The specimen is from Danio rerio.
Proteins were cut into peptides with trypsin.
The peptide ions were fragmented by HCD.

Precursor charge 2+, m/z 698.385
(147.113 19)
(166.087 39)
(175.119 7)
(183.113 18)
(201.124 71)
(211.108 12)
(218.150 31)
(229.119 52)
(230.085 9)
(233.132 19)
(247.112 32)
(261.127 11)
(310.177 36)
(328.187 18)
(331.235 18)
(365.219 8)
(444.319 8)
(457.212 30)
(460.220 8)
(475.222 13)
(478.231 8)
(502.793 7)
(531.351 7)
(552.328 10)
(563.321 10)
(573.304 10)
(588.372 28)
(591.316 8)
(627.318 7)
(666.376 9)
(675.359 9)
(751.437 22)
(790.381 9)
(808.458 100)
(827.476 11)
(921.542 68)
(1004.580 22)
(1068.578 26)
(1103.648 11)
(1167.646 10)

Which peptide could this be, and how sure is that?
EVVM(ox)LGYGSLIAK (high, 99%)

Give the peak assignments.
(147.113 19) [y1]
(166.087 39) [n/a]
(175.119 7) [n/a]
(183.113 18) [n/a]
(201.124 71) [a2]
(211.108 12) [b2-H2O]
(218.150 31) [y2]
(229.119 52) [b2]
(230.085 9) [n/a]
(233.132 19) [internal M(ox)L-CO]
(247.112 32) [internal VM(ox)]
(261.127 11) [internal M(ox)L]
(310.177 36) [b3-H2O]
(328.187 18) [b3]
(331.235 18) [y3]
(365.219 8) [n/a]
(444.319 8) [y4]
(457.212 30) [b4-H2O]
(460.220 8) [n/a]
(475.222 13) [b4]
(478.231 8) [n/a]
(502.793 7) [n/a]
(531.351 7) [y5]
(552.328 10) [n/a]
(563.321 10) [n/a]
(573.304 10) [n/a]
(588.372 28) [y6]
(591.316 8) [n/a]
(627.318 7) [b6-H2O]
(666.376 9) [n/a]
(675.359 9) [n/a]
(751.437 22) [y7]
(790.381 9) [b7-H2O]
(808.458 100) [y8]
(827.476 11) [n/a]
(921.542 68) [y9]
(1004.580 22) [y10-CH4SO]
(1068.578 26) [y10]
(1103.648 11) [y11-CH4SO]
(1167.646 10) [y11]

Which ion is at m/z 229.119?
The m/z 229.119 peak is b2, meaning the first 2 residues (EV), charge 1+.

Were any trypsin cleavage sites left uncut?
No.

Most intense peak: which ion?
At m/z 808.458 the ion is y8, which denotes the last 8 residues (GYGSLIAK), charge 1+.

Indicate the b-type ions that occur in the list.
b2, b3 and b4.